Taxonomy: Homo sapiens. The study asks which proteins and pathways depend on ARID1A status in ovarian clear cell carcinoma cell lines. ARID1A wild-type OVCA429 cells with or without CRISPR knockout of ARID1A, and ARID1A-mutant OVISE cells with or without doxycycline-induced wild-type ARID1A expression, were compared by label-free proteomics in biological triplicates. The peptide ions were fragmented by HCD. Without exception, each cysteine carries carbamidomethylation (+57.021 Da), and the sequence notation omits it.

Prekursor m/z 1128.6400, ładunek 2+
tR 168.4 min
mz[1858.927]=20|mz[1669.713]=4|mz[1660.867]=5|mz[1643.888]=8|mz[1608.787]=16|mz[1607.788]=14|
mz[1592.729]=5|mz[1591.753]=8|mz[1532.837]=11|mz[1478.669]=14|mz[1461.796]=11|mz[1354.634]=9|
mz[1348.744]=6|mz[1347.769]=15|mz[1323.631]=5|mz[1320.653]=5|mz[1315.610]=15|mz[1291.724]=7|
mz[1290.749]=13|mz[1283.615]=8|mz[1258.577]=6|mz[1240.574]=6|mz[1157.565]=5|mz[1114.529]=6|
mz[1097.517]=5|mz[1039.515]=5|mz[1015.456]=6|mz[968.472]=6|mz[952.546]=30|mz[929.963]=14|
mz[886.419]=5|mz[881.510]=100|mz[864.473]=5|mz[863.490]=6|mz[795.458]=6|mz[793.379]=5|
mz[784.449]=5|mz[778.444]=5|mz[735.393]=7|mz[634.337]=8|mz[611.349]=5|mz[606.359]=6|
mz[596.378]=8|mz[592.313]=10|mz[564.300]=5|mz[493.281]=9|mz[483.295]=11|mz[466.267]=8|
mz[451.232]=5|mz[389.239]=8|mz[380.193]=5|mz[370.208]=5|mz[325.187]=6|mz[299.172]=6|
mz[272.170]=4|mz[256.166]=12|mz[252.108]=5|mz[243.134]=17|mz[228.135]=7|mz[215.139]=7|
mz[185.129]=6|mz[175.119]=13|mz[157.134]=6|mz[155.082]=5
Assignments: 389.239 = y3 +LEK, 784.449 = y7, 881.510 = y8 +P, 952.546 = y9 +A, 1290.749 = y12 +PQI, 1347.769 = y13 +G, 1461.796 = y14 +N, 1532.837 = y15 +A, 185.129 = b2 +AI, 256.166 = b3 +A, 483.295 = b5 +LN, 596.378 = b6 +I, 795.458 = b8 +QA, 863.490 = y8-18, 864.473 = y8-17, 1643.888 = y16-17, 466.267 = b5-17, 778.444 = b8-17, 157.134 = a2, 155.082 = internal GP, 215.139 = internal LE-28, 228.135 = internal LN, 243.134 = internal LE, 299.172 = internal ALN, 380.193 = internal APPN, 493.281 = internal PPNAI, 606.359 = internal PPNAIL
Best match: AIALNIQANGPQIAPPNAILEK
Probability correct: 99%
Alternative assignments: none
PTMs: none | Elemental formula: C101H170N28O30 | Backbone bonds with an ion: 12 of 21 | Protein: Ceramide synthase 6 (CERS6, Q6ZMG9) | Location: 64-85 | Organism: Homo sapiens | Precursor neutral mass: 2255.265 Da | Order not fixed by the main ion series: A1-I2, L4-N5, P11-I13, P16-I19, L20-K22